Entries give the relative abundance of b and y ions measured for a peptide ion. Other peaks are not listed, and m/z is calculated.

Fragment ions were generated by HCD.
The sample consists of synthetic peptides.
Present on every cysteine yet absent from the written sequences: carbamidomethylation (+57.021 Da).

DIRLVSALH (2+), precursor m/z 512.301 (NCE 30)
<peaks>
mz=156.077 int=100 = y1
mz=868.525 int=61 = b8
mz=454.787 int=51 = y8++
mz=755.441 int=27 = b7
mz=269.161 int=10 = y2
mz=427.230 int=4 = y4
mz=684.404 int=4 = b6
mz=597.372 int=3 = b5
mz=639.382 int=3 = y6
mz=385.219 int=2 = b3
mz=398.245 int=2 = y7++
mz=229.118 int=1 = b2
mz=340.198 int=1 = y3
mz=526.298 int=1 = y5
</peaks>

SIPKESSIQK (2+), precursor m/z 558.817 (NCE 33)
<peaks>
mz=458.759 int=100 = y8++
mz=916.510 int=37 = y8
mz=691.362 int=24 = y6
mz=642.346 int=11 = b6
mz=819.457 int=11 = y7
mz=147.113 int=7 = y1
mz=201.123 int=7 = b2
mz=410.232 int=7 = y7++
mz=562.320 int=7 = y5
mz=275.171 int=4 = y2
mz=475.287 int=2 = y4
mz=388.255 int=1 = y3
mz=515.301 int=1 = y9++
</peaks>

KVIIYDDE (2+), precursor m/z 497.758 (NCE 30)
<peaks>
mz=148.060 int=100 = y1
mz=263.087 int=77 = y2
mz=454.339 int=76 = b4
mz=341.255 int=64 = b3
mz=847.456 int=40 = b7
mz=732.429 int=32 = b6
mz=541.178 int=25 = y4
mz=617.402 int=23 = b5
mz=378.114 int=22 = y3
mz=228.171 int=13 = b2
mz=654.262 int=6 = y5
</peaks>

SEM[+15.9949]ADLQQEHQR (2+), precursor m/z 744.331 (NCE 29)
<peaks>
mz=636.294 int=100 = y10++
mz=825.396 int=98 = y6
mz=938.480 int=92 = y7
mz=1053.507 int=88 = y8
mz=697.338 int=85 = y5
mz=1124.544 int=75 = y9
mz=440.236 int=62 = y3
mz=569.279 int=60 = y4
mz=303.178 int=48 = y2
mz=550.181 int=45 = b5
mz=364.117 int=38 = b3
mz=175.119 int=35 = y1
mz=217.082 int=35 = b2
mz=435.154 int=20 = b4
mz=663.265 int=20 = b6
mz=562.776 int=18 = y9++
mz=469.744 int=15 = y7++
mz=700.815 int=15 = y11++
mz=791.324 int=15 = b7
mz=1185.484 int=15 = b10
mz=1271.580 int=12 = y10
mz=1313.543 int=12 = b11
mz=527.257 int=5 = y8++
mz=919.383 int=5 = b8
mz=1048.425 int=5 = b9
</peaks>

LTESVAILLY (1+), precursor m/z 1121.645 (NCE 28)
<peaks>
mz=714.403 int=100 = b7
mz=601.319 int=95 = b6
mz=827.487 int=51 = b8
mz=530.282 int=17 = b5
mz=431.214 int=11 = b4
mz=940.571 int=11 = b9
mz=295.165 int=8 = y2
mz=344.182 int=6 = b3
mz=215.139 int=4 = b2
mz=408.249 int=3 = y3
mz=521.333 int=2 = y4
mz=592.370 int=1 = y5
</peaks>

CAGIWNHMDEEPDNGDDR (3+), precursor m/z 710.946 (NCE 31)
<peaks>
mz=788.317 int=100 = y7
mz=289.096 int=62 = b3
mz=576.237 int=51 = y5
mz=290.146 int=46 = y2
mz=232.075 int=38 = b2
mz=950.382 int=36 = y16++
mz=394.662 int=33 = y7++
mz=175.119 int=26 = y1
mz=1161.429 int=23 = y10
mz=691.264 int=22 = y6
mz=715.268 int=20 = y12++
mz=1292.470 int=20 = y11
mz=865.329 int=19 = y14++
mz=917.360 int=14 = y8
mz=1046.402 int=14 = y9
mz=985.900 int=12 = y17++
mz=462.194 int=11 = y4
mz=772.289 int=10 = y13++
mz=1343.514 int=10 = b11
mz=402.181 int=7 = b4
mz=921.871 int=5 = y15++
mz=420.185 int=3 = b7++
mz=588.260 int=3 = b5
mz=607.740 int=3 = b10++
mz=839.362 int=3 = b7
mz=1085.429 int=3 = b9
mz=1214.472 int=3 = b10
mz=1429.528 int=3 = y12
mz=543.218 int=2 = b9++
</peaks>